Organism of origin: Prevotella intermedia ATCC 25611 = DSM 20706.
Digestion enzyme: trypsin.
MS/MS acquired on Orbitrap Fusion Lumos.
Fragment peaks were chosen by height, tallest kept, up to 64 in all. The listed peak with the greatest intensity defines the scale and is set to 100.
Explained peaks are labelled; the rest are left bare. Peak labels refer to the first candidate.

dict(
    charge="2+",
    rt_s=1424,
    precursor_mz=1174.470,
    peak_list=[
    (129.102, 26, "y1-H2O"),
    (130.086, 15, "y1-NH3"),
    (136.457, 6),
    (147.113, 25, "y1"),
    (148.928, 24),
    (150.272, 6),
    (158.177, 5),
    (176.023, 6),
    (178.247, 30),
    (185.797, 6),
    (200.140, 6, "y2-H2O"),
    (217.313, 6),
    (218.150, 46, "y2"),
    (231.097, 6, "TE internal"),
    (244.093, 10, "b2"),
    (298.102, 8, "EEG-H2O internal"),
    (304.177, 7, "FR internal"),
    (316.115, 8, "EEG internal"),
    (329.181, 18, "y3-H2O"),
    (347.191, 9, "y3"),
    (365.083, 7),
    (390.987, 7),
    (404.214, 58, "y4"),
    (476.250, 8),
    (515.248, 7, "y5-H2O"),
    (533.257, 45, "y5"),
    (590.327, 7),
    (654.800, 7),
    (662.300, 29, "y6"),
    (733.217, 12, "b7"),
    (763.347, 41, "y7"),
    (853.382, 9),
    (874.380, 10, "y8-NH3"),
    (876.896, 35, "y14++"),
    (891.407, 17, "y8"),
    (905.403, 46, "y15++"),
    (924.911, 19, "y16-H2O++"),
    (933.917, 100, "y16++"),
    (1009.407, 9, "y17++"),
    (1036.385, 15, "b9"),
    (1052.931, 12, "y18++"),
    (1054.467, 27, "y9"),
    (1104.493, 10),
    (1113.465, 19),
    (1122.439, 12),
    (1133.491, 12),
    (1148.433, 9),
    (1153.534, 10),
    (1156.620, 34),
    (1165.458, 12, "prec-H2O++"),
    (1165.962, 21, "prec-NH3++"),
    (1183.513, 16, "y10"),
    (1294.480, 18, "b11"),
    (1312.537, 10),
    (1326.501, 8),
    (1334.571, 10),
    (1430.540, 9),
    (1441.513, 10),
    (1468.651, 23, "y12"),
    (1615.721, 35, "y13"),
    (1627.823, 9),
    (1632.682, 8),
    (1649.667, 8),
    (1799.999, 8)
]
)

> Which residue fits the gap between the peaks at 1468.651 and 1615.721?
Taking the difference yields 147.070, in agreement with phenylalanine (F), residue mass 147.068.

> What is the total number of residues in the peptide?
It contains 20 residues.

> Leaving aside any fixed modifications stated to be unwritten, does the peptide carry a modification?
Yes, record trioxidation on C4.

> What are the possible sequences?
NESC(triox)GGHFREEYQTEEGEAK
Chance of being right: 90%

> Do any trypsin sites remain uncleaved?
The sequence shows 1: after R9.